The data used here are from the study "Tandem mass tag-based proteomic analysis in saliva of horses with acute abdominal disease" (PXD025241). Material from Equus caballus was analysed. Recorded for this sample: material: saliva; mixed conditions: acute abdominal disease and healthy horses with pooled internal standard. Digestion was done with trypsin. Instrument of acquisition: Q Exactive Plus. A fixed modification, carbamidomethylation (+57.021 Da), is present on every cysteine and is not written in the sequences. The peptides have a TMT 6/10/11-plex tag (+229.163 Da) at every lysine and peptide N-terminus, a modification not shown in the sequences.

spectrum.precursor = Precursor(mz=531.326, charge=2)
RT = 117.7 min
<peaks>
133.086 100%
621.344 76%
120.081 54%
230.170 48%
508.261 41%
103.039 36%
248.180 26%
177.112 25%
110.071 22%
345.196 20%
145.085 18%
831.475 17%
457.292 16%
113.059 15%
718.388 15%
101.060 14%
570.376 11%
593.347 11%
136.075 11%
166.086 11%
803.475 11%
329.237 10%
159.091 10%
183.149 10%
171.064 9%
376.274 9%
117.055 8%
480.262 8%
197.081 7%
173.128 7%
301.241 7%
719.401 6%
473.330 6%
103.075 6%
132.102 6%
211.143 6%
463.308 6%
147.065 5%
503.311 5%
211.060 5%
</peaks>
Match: DYLPIVL
Confidence: 98%
Chemical formula: C49[13C]4H85N8[15N]O13
Bond coverage: 6 of 6
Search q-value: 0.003
Neutral mass: 1060.637 Da
Matched peaks: 132.10 = y1 +L | 345.20 = b1 +D | 508.26 = b2 +Y | 621.34 = b3 +L | 718.39 = b4 +P | 831.48 = b5 +I | 480.26 = a2 | 593.35 = a3 | 136.08 = Imm-Y | 230.17 = cleaved tag